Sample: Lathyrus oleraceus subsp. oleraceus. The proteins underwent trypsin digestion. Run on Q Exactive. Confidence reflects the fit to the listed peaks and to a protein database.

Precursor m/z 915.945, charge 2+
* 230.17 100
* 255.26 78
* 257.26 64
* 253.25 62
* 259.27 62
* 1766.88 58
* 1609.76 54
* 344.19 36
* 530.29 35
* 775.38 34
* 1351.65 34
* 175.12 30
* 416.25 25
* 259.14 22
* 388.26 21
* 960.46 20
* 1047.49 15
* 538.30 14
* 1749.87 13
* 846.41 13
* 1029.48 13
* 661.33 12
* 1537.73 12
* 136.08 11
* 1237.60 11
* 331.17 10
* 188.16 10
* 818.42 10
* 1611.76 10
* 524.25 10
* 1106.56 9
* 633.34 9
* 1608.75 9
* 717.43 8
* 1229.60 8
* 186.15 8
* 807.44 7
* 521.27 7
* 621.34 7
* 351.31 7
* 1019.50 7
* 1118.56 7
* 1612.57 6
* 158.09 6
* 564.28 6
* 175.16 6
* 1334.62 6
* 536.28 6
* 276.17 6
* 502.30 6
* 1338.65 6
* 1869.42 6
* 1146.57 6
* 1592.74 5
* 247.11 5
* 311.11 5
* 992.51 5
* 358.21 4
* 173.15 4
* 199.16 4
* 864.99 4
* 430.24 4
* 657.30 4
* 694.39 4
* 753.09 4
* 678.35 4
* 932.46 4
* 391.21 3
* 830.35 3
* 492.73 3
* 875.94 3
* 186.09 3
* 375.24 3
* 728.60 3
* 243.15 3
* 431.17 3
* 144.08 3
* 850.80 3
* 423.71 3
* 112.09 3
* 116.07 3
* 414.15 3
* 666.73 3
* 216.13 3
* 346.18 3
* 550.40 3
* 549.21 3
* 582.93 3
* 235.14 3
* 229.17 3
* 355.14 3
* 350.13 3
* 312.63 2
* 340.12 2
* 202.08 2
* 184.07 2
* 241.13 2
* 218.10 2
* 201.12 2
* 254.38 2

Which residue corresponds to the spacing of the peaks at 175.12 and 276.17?
Gap of 101.05 observed, consistent with residue mass 101.05 for threonine (T).

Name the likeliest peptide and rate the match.
[TMT6plex]-WNMNANSVM[Oxidation]YVTR, 99%

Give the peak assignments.
175.12 -> y1, 276.17 -> y2, 375.24 -> y3, 538.30 -> y4, 416.25 -> b1, 530.29 -> b2, 661.33 -> b3, 775.38 -> b4, 846.41 -> b5, 960.46 -> b6, 1047.49 -> b7, 1146.57 -> b8, 158.09 -> y1-NH3, 259.14 -> y2-NH3, 358.21 -> y3-NH3, 521.27 -> y4-NH3, 621.34 -> y5-CH4SO, 807.44 -> y7-CH4SO, 992.51 -> y9-CH4SO, 1106.56 -> y10-CH4SO, 1237.60 -> y11-CH4SO, 1351.65 -> y12-CH4SO, 1029.48 -> b7-H2O, 1229.60 -> b9-CH4SO, 1537.73 -> b11-H2O, 388.26 -> a1, 502.30 -> a2, 633.34 -> a3, 818.42 -> a5, 932.46 -> a6, 1019.50 -> a7, 1118.56 -> a8, 112.09 -> imm(R-NH3), 136.08 -> imm(Y), 230.17 -> tag ion

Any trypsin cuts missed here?
There are none.

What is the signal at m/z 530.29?
That peak, m/z 530.29, is b2: the first 2 residues (WN), charge 1+.